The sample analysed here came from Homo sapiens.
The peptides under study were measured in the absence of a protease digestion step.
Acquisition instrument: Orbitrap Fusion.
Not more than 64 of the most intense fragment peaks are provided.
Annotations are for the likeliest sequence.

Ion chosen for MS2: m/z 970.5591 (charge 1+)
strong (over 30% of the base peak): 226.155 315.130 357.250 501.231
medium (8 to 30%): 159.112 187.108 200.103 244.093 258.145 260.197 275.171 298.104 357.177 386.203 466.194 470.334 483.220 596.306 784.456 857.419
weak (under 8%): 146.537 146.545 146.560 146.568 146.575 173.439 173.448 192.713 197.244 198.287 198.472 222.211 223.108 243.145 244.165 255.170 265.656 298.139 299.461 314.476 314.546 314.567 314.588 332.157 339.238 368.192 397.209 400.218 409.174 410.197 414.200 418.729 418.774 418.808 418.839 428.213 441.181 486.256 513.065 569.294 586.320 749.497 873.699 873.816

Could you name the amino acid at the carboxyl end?
That is leucine or isoleucine (L/I).

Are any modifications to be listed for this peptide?
No, there is none to report.

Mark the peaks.
159.11 is a2, 187.11 is b2, 200.10 is int AQ, 226.16 is int PK, 244.09 is int QD, 258.15 is b3, 260.20 is y2, 315.13 is int AQD, 339.24 is y3-H2O, 357.18 is int QDI, 357.25 is y3, 368.19 is b4-H2O, 386.20 is b4, 414.20 is int VAQD, 428.21 is int AQDI, 470.33 is y4, 483.22 is b5-H2O, 501.23 is b5, 596.31 is b6-H2O, 784.46 is y7

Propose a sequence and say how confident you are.
SVAQDIPKL
Assignment confidence: 99%